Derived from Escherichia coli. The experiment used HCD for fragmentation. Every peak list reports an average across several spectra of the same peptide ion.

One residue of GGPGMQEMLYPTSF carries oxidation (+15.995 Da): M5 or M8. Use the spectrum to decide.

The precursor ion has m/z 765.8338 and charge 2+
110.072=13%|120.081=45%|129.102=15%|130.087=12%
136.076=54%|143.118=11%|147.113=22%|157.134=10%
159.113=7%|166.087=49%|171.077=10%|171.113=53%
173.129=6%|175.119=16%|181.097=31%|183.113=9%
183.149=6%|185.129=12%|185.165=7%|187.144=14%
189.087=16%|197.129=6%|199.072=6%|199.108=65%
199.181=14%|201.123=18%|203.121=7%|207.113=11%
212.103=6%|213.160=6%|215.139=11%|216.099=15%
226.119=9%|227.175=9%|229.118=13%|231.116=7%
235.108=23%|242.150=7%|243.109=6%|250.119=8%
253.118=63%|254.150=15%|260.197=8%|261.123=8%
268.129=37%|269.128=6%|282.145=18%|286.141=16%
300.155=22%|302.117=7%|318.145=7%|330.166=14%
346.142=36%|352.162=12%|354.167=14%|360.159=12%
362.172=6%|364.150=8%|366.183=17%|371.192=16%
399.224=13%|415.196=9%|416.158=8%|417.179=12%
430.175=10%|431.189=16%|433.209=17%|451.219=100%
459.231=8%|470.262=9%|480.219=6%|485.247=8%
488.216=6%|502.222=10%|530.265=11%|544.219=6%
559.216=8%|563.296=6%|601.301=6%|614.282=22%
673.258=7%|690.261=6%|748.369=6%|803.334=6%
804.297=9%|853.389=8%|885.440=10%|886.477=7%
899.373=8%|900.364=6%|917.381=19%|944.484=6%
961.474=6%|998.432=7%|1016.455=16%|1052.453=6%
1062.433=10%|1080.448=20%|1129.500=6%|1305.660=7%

The site turns out to be M5: GGPGM[Oxidation]QEMLYPTSF. Evidence: b5 at 416.158, b6 at 544.219 and b7 at 673.258. Fits M5. Does not fit M8.

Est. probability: 0.99
Peak labels:
451.219 → y4
253.118 → y2
136.076 → Y immonium
166.087 → y1
120.081 → F immonium
268.129 → internal-PTS-H2O
235.108 → y2-H2O
614.282 → y5
1080.448 → b10
917.381 → b9
433.209 → y4-H2O
1016.455 → b10-CH4SO
286.141 → internal-PTS
354.167 → y3
352.162 → b5-CH4SO
430.175 → internal-PGM[Oxidation]Q
1062.433 → b10-H2O
804.297 → b8
899.373 → b9-H2O
559.216 → internal-PGM[Oxidation]QE
416.158 → b5
853.389 → b9-CH4SO
673.258 → b7
302.117 → internal-PGM[Oxidation]
690.261 → internal-PGM[Oxidation]QEM
212.103 → b3
900.364 → b9-NH3
544.219 → b6
269.128 → b4
362.172 → internal-YPT
1052.453 → a10
480.219 → b6-CH4SO